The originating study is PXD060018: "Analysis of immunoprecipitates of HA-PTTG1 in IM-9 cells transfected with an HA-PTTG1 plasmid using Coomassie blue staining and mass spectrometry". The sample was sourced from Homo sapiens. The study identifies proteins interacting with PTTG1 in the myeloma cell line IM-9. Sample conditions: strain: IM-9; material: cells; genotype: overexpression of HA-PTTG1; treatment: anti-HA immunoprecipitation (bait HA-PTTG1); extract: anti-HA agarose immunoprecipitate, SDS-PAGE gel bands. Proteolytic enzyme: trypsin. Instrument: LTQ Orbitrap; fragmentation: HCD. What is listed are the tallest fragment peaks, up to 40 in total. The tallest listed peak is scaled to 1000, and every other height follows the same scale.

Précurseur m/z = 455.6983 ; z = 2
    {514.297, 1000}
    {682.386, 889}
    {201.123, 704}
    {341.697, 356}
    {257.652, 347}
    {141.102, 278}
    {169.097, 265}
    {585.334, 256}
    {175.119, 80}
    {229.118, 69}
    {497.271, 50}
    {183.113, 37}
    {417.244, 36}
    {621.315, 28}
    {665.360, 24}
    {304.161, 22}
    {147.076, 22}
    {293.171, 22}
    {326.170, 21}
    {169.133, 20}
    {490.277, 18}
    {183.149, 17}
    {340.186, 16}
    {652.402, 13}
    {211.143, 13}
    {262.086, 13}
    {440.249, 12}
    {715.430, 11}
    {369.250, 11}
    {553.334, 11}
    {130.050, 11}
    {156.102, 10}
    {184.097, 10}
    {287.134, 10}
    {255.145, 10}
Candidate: C[+57.0215]EMAFPR
Certainty: 0.55
Observed mass: 909.382 Da
Peak labels:
| m/z | ion |
|---|---|
| 175.12 | y_1+ |
| 621.32 | y_5+ |
| 490.28 | y_4+ |
| 262.09 | a_2+ |
| 255.15 | y_2-NH3+ |